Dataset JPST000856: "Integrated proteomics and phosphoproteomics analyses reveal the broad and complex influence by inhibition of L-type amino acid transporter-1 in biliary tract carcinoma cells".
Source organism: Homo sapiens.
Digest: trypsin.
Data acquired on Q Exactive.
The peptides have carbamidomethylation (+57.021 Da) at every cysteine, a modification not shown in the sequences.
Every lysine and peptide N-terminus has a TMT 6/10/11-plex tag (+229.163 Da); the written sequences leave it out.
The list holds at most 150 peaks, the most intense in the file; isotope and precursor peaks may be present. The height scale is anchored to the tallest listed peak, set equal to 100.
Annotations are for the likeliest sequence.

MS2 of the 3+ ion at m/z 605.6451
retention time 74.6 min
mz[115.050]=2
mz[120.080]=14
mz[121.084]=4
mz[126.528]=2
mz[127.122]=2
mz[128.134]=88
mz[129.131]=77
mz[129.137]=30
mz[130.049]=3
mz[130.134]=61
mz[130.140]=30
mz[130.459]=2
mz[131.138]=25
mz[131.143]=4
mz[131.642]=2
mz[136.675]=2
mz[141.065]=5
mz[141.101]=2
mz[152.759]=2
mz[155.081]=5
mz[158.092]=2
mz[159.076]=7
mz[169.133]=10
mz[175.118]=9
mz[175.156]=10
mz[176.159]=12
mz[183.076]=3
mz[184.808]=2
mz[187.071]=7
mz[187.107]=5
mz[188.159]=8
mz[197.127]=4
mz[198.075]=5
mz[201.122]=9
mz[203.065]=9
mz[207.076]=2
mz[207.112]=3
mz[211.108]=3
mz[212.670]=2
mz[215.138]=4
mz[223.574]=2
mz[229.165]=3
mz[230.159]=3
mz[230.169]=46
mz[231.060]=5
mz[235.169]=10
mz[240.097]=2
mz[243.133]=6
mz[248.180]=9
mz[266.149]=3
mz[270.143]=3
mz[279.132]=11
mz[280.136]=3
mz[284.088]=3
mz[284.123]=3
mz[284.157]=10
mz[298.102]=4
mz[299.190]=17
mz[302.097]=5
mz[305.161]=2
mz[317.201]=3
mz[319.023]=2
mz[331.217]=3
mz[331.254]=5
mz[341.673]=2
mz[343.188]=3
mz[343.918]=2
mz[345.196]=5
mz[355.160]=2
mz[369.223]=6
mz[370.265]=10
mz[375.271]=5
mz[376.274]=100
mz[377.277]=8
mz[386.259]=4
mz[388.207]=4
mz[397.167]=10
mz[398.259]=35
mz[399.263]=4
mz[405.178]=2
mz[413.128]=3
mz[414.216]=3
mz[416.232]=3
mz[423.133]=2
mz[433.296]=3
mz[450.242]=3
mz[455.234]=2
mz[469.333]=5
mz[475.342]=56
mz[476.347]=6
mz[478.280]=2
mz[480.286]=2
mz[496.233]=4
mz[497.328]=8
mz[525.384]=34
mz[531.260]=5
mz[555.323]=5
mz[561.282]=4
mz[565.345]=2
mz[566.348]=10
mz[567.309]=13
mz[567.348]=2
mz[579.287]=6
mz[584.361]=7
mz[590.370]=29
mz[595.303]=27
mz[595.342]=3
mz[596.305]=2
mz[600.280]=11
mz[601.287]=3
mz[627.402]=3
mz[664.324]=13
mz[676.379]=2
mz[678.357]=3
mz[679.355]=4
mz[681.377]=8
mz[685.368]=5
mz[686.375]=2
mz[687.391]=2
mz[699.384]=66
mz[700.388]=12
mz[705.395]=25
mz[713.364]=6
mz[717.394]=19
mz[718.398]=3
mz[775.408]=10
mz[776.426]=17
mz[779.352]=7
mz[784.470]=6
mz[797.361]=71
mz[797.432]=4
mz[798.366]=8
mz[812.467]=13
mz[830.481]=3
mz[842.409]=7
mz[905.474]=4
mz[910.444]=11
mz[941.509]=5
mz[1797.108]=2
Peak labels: 376.274 = y1, 128.134 = reporter ion, 129.131 = reporter ion, 797.361 = b5, 699.384 = b5-H3PO4, 130.134 = reporter ion, 475.342 = y2, 230.169 = intact tag, 398.259 = b2-H3PO4, 130.140 = reporter ion, 129.137 = reporter ion, 590.370 = y3, 595.303 = b3, 131.138 = reporter ion, 705.395 = y4, 776.426 = y5, 567.309 = a3, 812.467 = b6-H3PO4, 664.324 = b4-H2O, 700.388 = b5-H3PO4 isotope, 910.444 = b6, 397.167 = b1, 203.065 = int SD, 497.328 = b3-H3PO4, 798.366 = b5 isotope, 377.277 = y1 isotope, 187.071 = int AD, 779.352 = b5-H2O, 584.361 = b4-H3PO4, 159.076 = int AD-CO, 243.133 = int LE, 476.347 = y2 isotope, 302.097 = int ADD, 187.107 = int VS, 941.509 = b7-H3PO4, 231.060 = int DD, 131.143 = reporter ion, 905.474 = y6, 496.233 = b2, 399.263 = b2-H3PO4 isotope, 215.138 = int LE-CO, 127.122 = reporter ion, 596.305 = b3 isotope, 687.391 = y4-H2O
What it could be: {"S[Phospho]VVSDLEADDVK": "99%"}
PTMs: phosphorylation on S1 | Formula: C69[13C]8H130N15[15N]2O30P | Order not shown by the fragments: S4-D5